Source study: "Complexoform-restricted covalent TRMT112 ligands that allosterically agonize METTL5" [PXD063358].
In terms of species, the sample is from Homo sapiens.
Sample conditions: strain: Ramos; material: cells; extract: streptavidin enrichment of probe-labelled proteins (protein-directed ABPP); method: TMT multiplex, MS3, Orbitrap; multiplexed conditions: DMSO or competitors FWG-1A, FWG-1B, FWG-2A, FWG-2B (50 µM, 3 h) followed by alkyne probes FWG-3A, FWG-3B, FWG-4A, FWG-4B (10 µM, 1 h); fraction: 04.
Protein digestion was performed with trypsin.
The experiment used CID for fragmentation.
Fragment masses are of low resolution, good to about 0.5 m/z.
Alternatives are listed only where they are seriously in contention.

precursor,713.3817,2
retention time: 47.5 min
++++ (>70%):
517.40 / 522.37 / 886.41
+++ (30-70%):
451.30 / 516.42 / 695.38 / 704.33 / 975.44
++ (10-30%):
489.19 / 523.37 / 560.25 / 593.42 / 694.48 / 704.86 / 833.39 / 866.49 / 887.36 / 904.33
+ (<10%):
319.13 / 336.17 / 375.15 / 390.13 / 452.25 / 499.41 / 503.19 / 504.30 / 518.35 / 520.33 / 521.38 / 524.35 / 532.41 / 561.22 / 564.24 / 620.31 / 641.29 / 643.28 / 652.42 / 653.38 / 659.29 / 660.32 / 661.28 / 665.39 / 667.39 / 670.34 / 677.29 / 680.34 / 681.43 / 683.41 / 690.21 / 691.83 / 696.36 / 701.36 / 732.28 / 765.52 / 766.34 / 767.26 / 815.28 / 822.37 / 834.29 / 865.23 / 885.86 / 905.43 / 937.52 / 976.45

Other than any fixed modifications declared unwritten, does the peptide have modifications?
Yes. Modification entry: acetylation on the N-terminus, oxidation on M1 and a TMTpro tag on K11.

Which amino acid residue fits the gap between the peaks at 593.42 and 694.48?
That is a gap of 101.06, so it matches threonine (T) (residue mass 101.05).

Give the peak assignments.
{"451.30": "y1 +K[TMTpro]", "522.37": "y2 +A", "593.42": "y3 +A", "694.48": "y4 +T", "765.52": "y5 +A", "866.49": "y6 +T", "937.52": "y7 +A", "319.13": "b2 +[Acetyl]-M[Oxidation]E", "390.13": "b3 +A", "489.19": "b4 +V", "560.25": "b5 +A", "661.28": "b6 +T", "732.28": "b7 +A", "833.39": "b8 +T", "904.33": "b9 +A", "975.44": "b10 +A", "643.28": "b6-18", "815.28": "b8-18", "886.41": "b9-18", "704.33": "precursor-18^2", "452.25": "y1+i", "523.37": "y2+i", "561.22": "b5+i", "766.34": "y5+i", "834.29": "b8+i", "887.36": "b9-18+i", "905.43": "b9+i", "976.45": "b10+i"}

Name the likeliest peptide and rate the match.
#1 [Acetyl]-M[Oxidation]EAVATATAAK[TMTpro] [99%]

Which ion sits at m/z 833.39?
The signal at m/z 833.39 corresponds to b8, namely the first 8 residues (MEAVATAT), charge 1+.

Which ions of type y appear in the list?
y1, y2, y3, y4, y5, y6 and y7.

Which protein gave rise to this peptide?
Coiled-coil domain-containing protein 97 (CCDC97, Q96F63), residues 1 to 11.

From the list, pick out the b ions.
b2, b3, b4, b5, b6, b7, b8, b9 and b10.